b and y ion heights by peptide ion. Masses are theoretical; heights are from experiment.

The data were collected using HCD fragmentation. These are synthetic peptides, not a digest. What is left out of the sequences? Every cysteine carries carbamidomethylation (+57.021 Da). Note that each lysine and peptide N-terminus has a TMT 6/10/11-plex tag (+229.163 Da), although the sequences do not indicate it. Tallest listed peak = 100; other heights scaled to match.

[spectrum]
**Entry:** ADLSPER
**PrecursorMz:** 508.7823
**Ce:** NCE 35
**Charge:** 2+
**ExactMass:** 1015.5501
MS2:
175.12(100) [y1+];
301.21(8) [b1+];
304.16(2) [y2+];
401.21(8) [y3+];
416.23(66) [b2+];
488.25(8) [y4+];
529.32(29) [b3+];
601.33(61) [y5+];
616.35(68) [b4+];
713.40(2) [b5+];
716.36(12) [y6+];
842.45(27) [b6+]

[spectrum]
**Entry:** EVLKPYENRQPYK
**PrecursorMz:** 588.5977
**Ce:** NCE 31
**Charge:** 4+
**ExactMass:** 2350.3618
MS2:
318.70(8) [y3++];
376.28(25) [y1+];
464.82(67) [b4++];
517.80(100) [y6++];
529.98(50) [b9+++];
539.34(8) [y2+];
572.67(25) [b10+++];
582.32(8) [y7++];
594.87(8) [b6++];
636.39(50) [y3+];
659.39(92) [b7++];
665.06(17) [y12+++];
712.38(42) [y9++];
716.42(8) [b8++];
764.45(17) [y4+]

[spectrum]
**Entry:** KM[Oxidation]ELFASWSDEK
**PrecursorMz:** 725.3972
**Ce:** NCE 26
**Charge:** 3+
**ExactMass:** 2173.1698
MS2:
376.28(30) [y1+];
432.26(30) [b3++];
488.80(50) [b4++];
505.32(70) [y2+];
562.33(60) [b5++];
597.85(90) [b6++];
620.35(40) [y3+];
641.37(90) [b7++];
707.38(100) [y4+];
734.41(50) [b8++];
777.92(40) [b9++];
835.44(80) [b10++];
893.46(50) [y5+];
899.96(20) [b11++];
980.49(60) [y6+];
1051.53(30) [y7+];
1198.59(20) [y8+]

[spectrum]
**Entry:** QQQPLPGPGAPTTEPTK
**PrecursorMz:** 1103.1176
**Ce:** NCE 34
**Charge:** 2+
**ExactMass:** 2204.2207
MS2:
358.23(29) [b1+];
376.28(21) [y1+];
477.32(2) [y2+];
486.29(41) [b2+];
574.38(93) [y3+];
614.35(100) [b3+];
691.38(18) [y12++];
703.42(10) [y4+];
711.40(14) [b4+];
804.47(7) [y5+];
824.48(68) [b5+];
905.51(1) [y6+];
921.54(1) [b6+];
978.56(9) [b7+];
1002.57(31) [y7+];
1073.60(4) [y8+];
1130.63(2) [y9+];
1132.63(3) [b9+];
1203.67(8) [b10+];
1227.68(8) [y10+];
1284.70(3) [y11+];
1381.75(24) [y12+];
1591.89(4) [y14+];
1631.86(1) [b14+]

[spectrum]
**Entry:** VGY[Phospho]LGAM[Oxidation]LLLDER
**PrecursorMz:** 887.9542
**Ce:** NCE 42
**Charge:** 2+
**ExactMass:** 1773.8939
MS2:
175.12(34) [y1+];
304.16(100) [y2+];
329.24(20) [b1+];
386.26(13) [b2+];
419.19(5) [y3+];
532.27(3) [y4+];
629.29(12) [b3+];
645.36(3) [y5+];
742.37(6) [b4+];
758.44(4) [y6+];
799.40(11) [b5+];
870.43(12) [b6+];
1017.47(1) [b7+]

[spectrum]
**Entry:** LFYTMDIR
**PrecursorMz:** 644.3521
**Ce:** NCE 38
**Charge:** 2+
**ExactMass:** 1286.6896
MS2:
175.12(18) [y1+];
288.20(100) [y2+];
343.25(16) [b1+];
490.32(13) [b2+];
635.32(1) [y5+];
653.39(8) [b3+];
754.43(7) [b4+];
798.38(2) [y6+];
885.47(2) [b5+];
945.45(5) [y7+];
1000.50(24) [b6+]

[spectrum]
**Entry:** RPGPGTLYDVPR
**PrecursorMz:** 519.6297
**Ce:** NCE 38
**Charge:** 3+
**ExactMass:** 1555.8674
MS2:
175.12(18) [y1+];
193.64(2) [b1++];
270.68(3) [b3++];
272.17(12) [y2+];
347.71(1) [b5++];
371.24(45) [y3+];
386.27(3) [b1+];
398.24(5) [b6++];
454.78(10) [b7++];
486.27(10) [y4+];
536.31(6) [b8++];
586.31(1) [y11++];
593.82(100) [b9++];
643.36(6) [b10++];
649.33(18) [y5+];
691.89(1) [b11++];
762.41(6) [y6+];
795.47(2) [b6+];
863.46(2) [y7+];
908.55(1) [b7+];
920.48(3) [y8+];
1017.54(1) [y9+];
1074.56(1) [y10+];
1171.61(2) [y11+];
1186.64(3) [b9+]

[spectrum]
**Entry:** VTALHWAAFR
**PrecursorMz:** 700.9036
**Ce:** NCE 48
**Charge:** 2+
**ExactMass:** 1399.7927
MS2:
175.12(50) [y1+];
322.19(22) [y2+];
329.24(34) [b1+];
376.24(20) [b5++];
393.22(8) [y3+];
430.29(38) [b2+];
464.26(12) [y4+];
469.28(5) [b6++];
501.32(82) [b3+];
504.80(7) [b7++];
614.41(100) [b4+];
650.34(14) [y5+];
751.47(17) [b5+];
787.40(8) [y6+];
900.48(6) [y7+];
937.55(2) [b6+];
971.52(4) [y8+];
1072.57(6) [y9+]

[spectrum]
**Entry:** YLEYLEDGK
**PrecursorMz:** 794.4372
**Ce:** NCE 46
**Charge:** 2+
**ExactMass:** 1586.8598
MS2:
376.28(11) [y1+];
393.23(100) [b1+];
433.30(56) [y2+];
506.32(41) [b2+];
548.32(11) [y3+];
635.36(62) [b3+];
677.37(7) [y4+];
790.45(4) [y5+];
798.42(14) [b4+];
911.51(3) [b5+];
953.51(2) [y6+];
1040.55(1) [b6+];
1155.58(1) [b7+]

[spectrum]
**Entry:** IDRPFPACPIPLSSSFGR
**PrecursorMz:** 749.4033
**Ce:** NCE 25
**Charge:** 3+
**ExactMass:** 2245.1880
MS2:
175.12(8) [y1+];
307.69(3) [b3++];
343.25(5) [b1+];
425.72(19) [y8++];
429.76(5) [b5++];
458.28(9) [b2+];
478.28(2) [b6++];
513.80(5) [b7++];
530.79(4) [y10++];
593.82(31) [b8++];
610.81(7) [y11++];
640.30(8) [y6+];
642.34(12) [b9++];
698.88(100) [b10++];
747.41(3) [b11++];
753.39(3) [y7+];
803.95(8) [b12++];
816.91(3) [y15++];
847.47(8) [b13++];
850.44(80) [y8+];
894.96(14) [y16++];
934.50(9) [b15++];
952.48(6) [y17++];
963.53(3) [y9+];
1008.03(4) [b16++];
1036.55(13) [b17++];
1060.58(23) [y10+];
1186.62(3) [b8+];
1220.61(3) [y11+];
1396.76(5) [b10+]